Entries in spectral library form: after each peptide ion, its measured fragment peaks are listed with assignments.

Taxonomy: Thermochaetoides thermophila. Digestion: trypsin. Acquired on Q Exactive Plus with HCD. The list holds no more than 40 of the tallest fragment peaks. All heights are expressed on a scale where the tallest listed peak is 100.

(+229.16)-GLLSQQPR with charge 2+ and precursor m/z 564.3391
110.07 8
112.09 5 imm. R-NH3
140.08 6
158.09 7 y1-NH3
173.47 8
175.12 11 y1
230.17 29 whole tag
248.18 15
255.14 48 y2-NH3
272.17 18 y2
287.19 13 b1
355.72 5
366.18 6
372.28 9 a2
376.27 9
400.27 23 b2
433.30 6
513.36 32 b3
555.33 9 precursor-H2O++
555.83 11 precursor-NH3++
582.38 5 b4-H2O
600.39 23 b4
615.32 14 y5
617.42 5
619.36 7
700.45 10
710.44 6 b5-H2O
728.39 8
728.46 33
745.47 11
828.51 13 a6
841.49 10 y7
856.51 50 b6
898.51 27
953.53 6
955.53 6
969.55 28
970.54 86
972.55 69
973.55 100
Confidence in the match: 99%

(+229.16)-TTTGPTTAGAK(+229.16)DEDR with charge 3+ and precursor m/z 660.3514
173.46 6
173.47 8
175.12 41 y1
230.17 20 whole tag
248.18 5
290.15 20 y2
331.22 9 b1
419.19 30 y3
427.23 5
432.26 6 b2
436.24 7
533.31 8 b3
545.79 5 y8++
551.96 5
590.33 18 b4
596.31 6 y9++
645.34 9
645.68 30
654.35 26 precursor-H2O+++
695.36 6 y11++
723.87 13 y12++
774.40 7 y13++
774.90 8 y13++ M+1
780.93 51 b12++
788.43 6 b6
824.92 20 y14++
831.46 5
845.46 28 b13++
875.44 17
889.47 6
889.95 6
890.95 7
902.46 11
902.97 64 b14++
910.96 25
911.46 71
912.97 100
1002.50 6 y7-NH3
1019.53 6 y7
1090.57 5 y8
Confidence in the match: 99%

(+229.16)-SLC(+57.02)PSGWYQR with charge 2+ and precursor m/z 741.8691
136.08 48 imm. Y
159.09 19 imm. W
173.47 29
175.12 40 y1
230.17 87 whole tag
248.18 28
317.20 34 b1
376.27 24
411.20 67
425.19 36
430.29 29 b2
433.30 37
506.72 17
534.34 48
552.83 16
562.32 21 a3
588.32 18
590.32 55 b3
605.38 52
634.36 21
684.89 29
686.32 40
693.83 26
732.86 20 precursor-H2O++
752.45 28
798.94 26
831.42 54 b6
849.38 63
893.42 68 y7
989.50 27 a7
1012.44 52
1017.50 40 b7
1053.45 41 y8
1111.51 17
1166.54 33 y9
1180.56 18 b8
1240.55 16
1253.57 33
1324.61 26
1325.61 100
Confidence in the match: 99%